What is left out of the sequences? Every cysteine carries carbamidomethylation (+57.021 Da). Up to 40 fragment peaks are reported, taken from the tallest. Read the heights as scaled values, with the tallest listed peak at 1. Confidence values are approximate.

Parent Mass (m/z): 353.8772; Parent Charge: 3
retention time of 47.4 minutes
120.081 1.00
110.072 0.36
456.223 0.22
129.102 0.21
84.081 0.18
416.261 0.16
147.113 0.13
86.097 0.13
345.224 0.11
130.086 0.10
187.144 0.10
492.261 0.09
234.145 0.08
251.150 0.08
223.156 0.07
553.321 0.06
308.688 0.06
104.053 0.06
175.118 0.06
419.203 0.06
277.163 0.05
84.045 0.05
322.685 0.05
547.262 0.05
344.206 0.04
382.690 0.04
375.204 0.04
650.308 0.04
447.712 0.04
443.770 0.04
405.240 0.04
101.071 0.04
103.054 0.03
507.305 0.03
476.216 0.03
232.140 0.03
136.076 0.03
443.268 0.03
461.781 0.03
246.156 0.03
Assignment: HLKQHALGR 0.99
Modified residues: none; Chemical formula: C46H78N18O11; Precursor mass error: +0.0 ppm; Matched intensity: 37%; Bond coverage: 7 of 8; Neutral mass: 1058.610 Da
Fragment matches:
- 175.118: y1
- 232.140: y2
- 345.224: y3
- 416.261: y4
- 553.321: y5
- 277.163: y5²⁺
- 405.240: y7²⁺
- 461.781: y8²⁺
- 251.150: b2
- 507.305: b4
- 322.685: b5²⁺
- 223.156: a2
- 84.045: imm. Q-NH3
- 84.081: imm. K-NH3
- 86.097: imm. L/I
- 101.071: imm. Q
- 110.072: imm. H

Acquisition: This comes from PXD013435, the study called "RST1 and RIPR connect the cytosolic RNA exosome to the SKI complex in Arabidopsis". The sample was obtained from Arabidopsis thaliana. Sample details: strain: Col-0; material: flower buds. Digestion of the proteins employed trypsin. Spectra were acquired on Q Exactive.